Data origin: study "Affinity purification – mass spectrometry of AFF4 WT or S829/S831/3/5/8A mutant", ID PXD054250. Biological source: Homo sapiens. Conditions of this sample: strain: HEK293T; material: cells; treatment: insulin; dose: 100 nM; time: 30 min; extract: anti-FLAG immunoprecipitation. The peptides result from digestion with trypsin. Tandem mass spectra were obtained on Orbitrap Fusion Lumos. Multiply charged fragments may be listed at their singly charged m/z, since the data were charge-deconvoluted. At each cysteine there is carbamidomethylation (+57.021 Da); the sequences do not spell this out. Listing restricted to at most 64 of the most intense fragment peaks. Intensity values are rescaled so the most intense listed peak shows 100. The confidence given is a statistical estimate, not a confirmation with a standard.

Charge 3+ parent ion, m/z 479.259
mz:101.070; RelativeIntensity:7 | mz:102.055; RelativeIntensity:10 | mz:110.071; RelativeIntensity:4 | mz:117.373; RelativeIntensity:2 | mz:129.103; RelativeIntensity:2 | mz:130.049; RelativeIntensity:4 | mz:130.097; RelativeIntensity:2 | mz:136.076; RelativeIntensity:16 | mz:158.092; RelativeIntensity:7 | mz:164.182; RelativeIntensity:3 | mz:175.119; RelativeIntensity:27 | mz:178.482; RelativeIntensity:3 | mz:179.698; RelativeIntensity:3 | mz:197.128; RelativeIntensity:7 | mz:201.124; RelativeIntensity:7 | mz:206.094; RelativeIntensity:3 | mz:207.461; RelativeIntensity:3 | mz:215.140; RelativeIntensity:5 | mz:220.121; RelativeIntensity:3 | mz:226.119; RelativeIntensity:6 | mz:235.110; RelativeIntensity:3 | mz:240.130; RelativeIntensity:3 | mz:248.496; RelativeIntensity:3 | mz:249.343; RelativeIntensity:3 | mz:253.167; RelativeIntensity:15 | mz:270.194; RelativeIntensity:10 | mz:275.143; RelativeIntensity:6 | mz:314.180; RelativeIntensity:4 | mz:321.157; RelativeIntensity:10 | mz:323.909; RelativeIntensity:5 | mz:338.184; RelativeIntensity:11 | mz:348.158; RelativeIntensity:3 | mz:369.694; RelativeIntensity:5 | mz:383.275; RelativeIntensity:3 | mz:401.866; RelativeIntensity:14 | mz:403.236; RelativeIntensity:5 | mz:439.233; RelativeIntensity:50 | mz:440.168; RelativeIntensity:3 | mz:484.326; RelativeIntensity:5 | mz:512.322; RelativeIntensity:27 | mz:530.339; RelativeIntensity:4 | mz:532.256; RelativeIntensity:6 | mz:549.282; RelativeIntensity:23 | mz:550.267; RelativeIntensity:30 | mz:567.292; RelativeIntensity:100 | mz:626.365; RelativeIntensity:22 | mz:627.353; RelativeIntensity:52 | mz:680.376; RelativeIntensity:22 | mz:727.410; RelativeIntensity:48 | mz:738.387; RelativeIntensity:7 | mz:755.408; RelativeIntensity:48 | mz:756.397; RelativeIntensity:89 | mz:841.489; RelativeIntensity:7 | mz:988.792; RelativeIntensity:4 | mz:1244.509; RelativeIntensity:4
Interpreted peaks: y2 +RY (338.184) | y3 +T (439.233) | y3 2+ (220.121) | y4 +Q (567.292) | y5 +L (680.376) | b2 +LT (215.140) | b7 (756.397) | y2-NH3 (321.157) | y4-H2O (549.282) | y4-NH3 (550.267) | y4-H2O 2+ (275.143) | b2-H2O (197.128) | b7-H2O (738.387) | immonium Q (101.070) | immonium E (102.055) | immonium Y (136.076)
Plausible peptides: {"LTPMEALLQTRY": "probable, 90%"}
Mods: none
Protein: Dual E2 ubiquitin-conjugating enzyme/E3 ubiquitin-protein ligase BIRC6 (BIRC6, Q9NR09)
Precursor neutral mass: 1434.755 Da
Termini: one end was not made by the enzyme
Order not fixed by the main ion series: L1-T2, P3-L7, R11-Y12